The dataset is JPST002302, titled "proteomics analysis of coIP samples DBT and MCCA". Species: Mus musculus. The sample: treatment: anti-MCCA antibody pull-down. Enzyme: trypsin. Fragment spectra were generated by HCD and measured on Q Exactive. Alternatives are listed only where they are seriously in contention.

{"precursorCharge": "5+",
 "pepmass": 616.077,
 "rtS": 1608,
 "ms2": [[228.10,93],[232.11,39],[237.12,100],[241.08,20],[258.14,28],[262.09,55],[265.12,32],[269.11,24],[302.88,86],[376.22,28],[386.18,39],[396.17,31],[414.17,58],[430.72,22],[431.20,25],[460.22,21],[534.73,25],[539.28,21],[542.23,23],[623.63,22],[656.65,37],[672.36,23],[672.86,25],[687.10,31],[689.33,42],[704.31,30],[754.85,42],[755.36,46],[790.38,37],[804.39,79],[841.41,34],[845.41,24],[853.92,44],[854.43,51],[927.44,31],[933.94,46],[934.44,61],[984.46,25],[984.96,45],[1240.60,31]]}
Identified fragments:
376.22 → y(3)
539.28 → y(4)
790.38 → y(6)
927.44 → y(7)
1240.60 → y(10)
689.33 → y(11)++
754.85 → y(12)++
804.39 → y(13)++
258.14 → y(2)-NH3
755.36 → y(12)++ isotope
Match: SEW[+15.9949]QRGDVFTC[+57.0215]SVMHEALHNHYTQK, 70%; alternatively SEWQRGDVFTC[+57.0215]SVM[+15.9949]HEALHNHYTQK, 15%
Positional isomers that this scan does not fully resolve.
Measured neutral mass: 3075.349 Da